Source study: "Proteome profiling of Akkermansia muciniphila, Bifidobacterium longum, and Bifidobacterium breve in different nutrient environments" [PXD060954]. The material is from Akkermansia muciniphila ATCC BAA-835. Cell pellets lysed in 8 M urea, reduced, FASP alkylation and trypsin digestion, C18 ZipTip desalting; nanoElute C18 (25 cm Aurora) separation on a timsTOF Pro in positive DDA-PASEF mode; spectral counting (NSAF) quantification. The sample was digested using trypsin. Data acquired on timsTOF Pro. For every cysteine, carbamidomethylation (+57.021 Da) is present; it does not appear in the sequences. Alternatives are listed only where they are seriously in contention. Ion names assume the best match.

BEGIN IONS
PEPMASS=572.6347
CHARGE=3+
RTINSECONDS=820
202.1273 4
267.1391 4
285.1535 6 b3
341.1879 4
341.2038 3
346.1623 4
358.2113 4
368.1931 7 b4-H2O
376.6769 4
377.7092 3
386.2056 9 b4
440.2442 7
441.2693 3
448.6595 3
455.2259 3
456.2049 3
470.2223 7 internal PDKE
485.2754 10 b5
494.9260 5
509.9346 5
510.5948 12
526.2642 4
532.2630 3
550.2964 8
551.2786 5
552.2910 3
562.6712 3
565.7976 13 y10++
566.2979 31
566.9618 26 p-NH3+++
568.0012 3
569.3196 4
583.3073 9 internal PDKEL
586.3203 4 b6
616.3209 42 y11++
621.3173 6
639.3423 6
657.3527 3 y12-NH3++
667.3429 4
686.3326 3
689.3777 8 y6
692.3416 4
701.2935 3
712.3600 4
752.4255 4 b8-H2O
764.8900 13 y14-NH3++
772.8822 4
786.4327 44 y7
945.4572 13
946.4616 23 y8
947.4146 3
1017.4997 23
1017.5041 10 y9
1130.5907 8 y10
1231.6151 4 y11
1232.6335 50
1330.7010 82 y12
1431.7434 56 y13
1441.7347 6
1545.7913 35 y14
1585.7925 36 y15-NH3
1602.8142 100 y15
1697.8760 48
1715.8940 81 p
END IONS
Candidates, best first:
1. LGNTVTIACPDKELGK (confidence 99%)
PTMs: only the fixed ones
Formula: C73H126N20O25S
Monoisotopic mass: 1714.8924 Da
Intensity explained: 67%
Bond coverage: 10 of 15
Organism: Akkermansia muciniphila